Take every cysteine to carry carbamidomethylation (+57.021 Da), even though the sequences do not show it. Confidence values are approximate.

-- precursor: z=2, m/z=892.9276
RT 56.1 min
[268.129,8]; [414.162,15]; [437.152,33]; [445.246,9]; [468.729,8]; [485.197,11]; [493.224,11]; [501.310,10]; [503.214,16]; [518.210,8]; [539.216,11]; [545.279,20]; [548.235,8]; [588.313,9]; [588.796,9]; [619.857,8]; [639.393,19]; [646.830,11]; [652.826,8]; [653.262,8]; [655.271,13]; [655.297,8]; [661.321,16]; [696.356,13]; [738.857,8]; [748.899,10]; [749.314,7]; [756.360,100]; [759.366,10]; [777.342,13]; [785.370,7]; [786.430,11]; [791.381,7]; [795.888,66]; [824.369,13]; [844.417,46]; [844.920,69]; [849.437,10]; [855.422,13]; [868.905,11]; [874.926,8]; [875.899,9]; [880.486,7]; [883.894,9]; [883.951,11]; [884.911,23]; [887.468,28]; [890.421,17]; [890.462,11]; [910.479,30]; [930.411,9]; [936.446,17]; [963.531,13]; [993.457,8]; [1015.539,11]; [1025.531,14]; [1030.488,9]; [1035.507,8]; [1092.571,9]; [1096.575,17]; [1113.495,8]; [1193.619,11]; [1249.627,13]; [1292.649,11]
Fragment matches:
y4 545.279
y6 786.430
y7 887.468
y8 1015.539
y10 1249.627
b3 437.152
b4-H2O 518.210
Interpretation: EFCVFSQTLQQQNR
Confidence: very likely
Elemental formula: C76H117N23O25S
Mass error: +5.3 ppm
Bonds covered: 6 of 13
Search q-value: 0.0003
Residues the ladder does not order: E1-C3, F5-S6, L9-Q10, Q11-R14

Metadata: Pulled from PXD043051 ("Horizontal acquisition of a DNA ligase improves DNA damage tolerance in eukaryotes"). Material from Adineta vaga was analysed. Conditions of this sample: material: whole animal soluble protein extract. The peptides come from proteins digested with trypsin. The instrument used was timsTOF Pro.